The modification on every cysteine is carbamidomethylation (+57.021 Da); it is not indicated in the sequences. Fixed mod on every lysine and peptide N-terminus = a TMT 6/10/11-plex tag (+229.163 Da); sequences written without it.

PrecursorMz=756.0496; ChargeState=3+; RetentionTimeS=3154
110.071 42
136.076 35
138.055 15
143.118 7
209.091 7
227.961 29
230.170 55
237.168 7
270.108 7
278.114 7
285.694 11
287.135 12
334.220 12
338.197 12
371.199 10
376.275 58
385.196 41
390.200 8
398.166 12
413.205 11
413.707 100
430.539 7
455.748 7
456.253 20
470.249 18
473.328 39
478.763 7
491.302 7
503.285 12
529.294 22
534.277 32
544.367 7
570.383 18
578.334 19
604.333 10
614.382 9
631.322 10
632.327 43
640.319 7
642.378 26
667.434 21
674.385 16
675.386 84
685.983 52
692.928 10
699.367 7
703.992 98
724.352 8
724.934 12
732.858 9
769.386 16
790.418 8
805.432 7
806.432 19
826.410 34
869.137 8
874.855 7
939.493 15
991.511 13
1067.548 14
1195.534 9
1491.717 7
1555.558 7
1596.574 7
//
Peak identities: 136.076 is Imm-Y | 230.170 is intact tag | 237.168 is y2++ | 285.694 is y3++ | 334.220 is y4++ | 376.275 is y1 | 473.328 is y2 | 529.294 is b3 | 570.383 is y3 | 614.382 is a4 | 642.378 is b4 | 667.434 is y4 | 805.432 is b5
Ranked matches: {"GQNIYNCDYNQPPPK": "99%"}
Theoretical neutral mass: 2265.1254 Da; Precursor mass error: +0.7 ppm; Neutral mass: 2265.127 Da; Stretches of unproven order: G1-N3, N6-Q11

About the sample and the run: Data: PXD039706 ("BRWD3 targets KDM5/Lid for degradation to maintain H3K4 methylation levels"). The biological source of the sample is Drosophila melanogaster. Sample conditions: material: embryos; time: 18-24 h after egg laying; extract: anti-HA immunoprecipitation; mixed conditions: BRWD3-HA IP and Oregon-R control IP, 3 replicates each. Proteins were subjected to digestion with trypsin. The peptide ions were fragmented by HCD; the mass spectrometer was Orbitrap Fusion.